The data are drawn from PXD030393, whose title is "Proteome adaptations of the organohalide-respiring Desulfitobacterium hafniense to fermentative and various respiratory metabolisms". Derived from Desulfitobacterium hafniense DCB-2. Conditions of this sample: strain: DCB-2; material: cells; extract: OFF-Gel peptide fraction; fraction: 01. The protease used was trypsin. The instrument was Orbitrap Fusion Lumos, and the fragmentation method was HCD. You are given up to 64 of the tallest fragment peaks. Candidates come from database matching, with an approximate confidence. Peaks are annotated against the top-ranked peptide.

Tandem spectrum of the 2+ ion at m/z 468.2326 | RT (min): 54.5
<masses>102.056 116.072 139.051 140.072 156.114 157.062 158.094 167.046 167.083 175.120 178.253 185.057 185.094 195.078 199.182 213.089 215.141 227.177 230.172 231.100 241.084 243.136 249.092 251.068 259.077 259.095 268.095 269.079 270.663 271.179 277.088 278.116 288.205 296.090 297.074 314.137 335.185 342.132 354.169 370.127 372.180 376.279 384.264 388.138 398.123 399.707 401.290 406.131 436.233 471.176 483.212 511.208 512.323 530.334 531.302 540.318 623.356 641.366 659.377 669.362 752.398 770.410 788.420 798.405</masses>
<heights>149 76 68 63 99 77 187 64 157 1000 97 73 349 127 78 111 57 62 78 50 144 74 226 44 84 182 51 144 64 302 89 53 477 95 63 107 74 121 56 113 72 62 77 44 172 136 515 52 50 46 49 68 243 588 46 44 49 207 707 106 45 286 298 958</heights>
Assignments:
175.120  y1 +R
288.205  y2 +I
401.290  y3 +I
530.334  y4 +E
659.377  y5 +E
277.088  b2 +[Acetyl]-M[Oxidation]S
406.131  b3 +E
158.094  y1-NH3
271.179  y2-NH3
384.264  y3-NH3
512.323  y4-H2O
641.366  y5-H2O
213.089  b2-CH4SO
259.077  b2-H2O
342.132  b3-CH4SO
471.176  b4-CH4SO
249.092  a2
436.233  precursor-CH4SO^2
199.182  internal II-CO
215.141  internal EI-CO
227.177  internal II
231.100  internal EE-CO
241.084  internal EE-H2O
243.136  internal EI
259.095  internal EE
354.169  internal EEI-H2O
372.180  internal EEI
102.056  E immonium
Sequence: [Acetyl]-M[Oxidation]SEEIIR
P(correct): 99%
Could also be: none
PTMs: acetylation on the N-terminus and oxidation on M1; Bonds covered: 5 of 6; Protein: Spermidine/putrescine import ATP-binding protein PotA (potA, Q24XJ2); Location: 1-7